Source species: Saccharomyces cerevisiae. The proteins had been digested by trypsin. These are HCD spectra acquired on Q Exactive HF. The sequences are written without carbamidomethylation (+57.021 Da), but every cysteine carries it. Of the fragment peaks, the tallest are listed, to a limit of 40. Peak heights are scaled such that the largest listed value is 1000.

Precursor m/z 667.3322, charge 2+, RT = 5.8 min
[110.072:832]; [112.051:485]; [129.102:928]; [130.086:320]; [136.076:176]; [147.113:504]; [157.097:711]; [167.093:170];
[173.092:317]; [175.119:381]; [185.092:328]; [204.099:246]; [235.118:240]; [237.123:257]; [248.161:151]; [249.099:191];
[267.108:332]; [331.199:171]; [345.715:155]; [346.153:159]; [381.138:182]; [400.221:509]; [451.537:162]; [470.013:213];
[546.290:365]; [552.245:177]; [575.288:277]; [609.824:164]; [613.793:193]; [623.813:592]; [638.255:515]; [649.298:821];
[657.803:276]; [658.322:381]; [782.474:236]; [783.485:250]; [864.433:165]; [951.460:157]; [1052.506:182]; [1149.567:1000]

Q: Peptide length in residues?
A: Residues: 12.

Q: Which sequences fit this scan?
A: SPPTSHEHSNIK (90%)

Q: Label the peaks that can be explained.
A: 110.07 is immonium H; 129.10 is y1-H2O; 130.09 is y1-NH3; 147.11 is y1; 157.10 is a2; 185.09 is b2; 552.25 is internal PTSHE; 575.29 is y10²⁺; 623.81 is y11²⁺; 649.30 is internal PPTSHE; 658.32 is parent-H2O²⁺; 864.43 is y7; 951.46 is y8; 1052.51 is y9; 1149.57 is y10